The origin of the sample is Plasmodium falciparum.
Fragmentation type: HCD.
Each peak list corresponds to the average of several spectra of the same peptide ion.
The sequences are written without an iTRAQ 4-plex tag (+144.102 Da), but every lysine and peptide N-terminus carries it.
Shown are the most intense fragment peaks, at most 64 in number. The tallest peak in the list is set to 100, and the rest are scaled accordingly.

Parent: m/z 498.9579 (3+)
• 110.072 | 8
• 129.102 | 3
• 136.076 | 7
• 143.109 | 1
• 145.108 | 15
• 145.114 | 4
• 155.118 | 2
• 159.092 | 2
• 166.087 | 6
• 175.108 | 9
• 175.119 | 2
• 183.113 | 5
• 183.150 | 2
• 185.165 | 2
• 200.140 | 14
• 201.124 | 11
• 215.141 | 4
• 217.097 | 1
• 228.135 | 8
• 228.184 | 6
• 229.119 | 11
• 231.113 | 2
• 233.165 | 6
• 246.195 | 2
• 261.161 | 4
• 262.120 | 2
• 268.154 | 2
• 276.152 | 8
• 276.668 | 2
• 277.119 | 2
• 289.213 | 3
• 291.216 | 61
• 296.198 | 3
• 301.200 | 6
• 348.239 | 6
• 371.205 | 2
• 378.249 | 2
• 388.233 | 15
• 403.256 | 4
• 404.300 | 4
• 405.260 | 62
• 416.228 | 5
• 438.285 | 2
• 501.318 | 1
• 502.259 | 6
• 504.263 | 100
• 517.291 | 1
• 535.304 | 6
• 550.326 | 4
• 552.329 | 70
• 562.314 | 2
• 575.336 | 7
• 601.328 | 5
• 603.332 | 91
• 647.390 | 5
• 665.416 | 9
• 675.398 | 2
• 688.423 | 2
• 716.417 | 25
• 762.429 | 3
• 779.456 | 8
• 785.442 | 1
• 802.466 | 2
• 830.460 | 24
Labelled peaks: 291.216 [y1 +K]; 405.260 [y2 +N]; 552.329 [y3 +F]; 276.668 [y3^2]; 665.416 [y4 +I]; 779.456 [y5 +N]; 276.152 [b1 +M]; 504.263 [b3 +ID]; 603.332 [b4 +V]; 716.417 [b5 +I]; 830.460 [b6 +N]; 388.233 [y2-NH3]; 535.304 [y3-NH3]; 268.154 [y3-NH3^2]; 762.429 [y5-NH3]; 575.336 [a4]; 688.423 [a5]; 802.466 [a6]; 200.140 [IN-CO internal]; 201.124 [ID-CO internal]; 228.135 [IN internal]; 229.119 [ID internal]; 233.165 [IF-CO internal]; 261.161 [IF internal]; 262.120 [FN internal]; 145.108 [tag ion]
Candidates, best first:
1) MIDVINIFNK, near certain, 99%
PTMs: only the fixed ones; Chemical formula: C63[13C]6H115N15[15N]2O17S; Share of listed intensity explained: 81%; Bond coverage: 8 of 9; Residues whose order the peaks leave open: I2-D3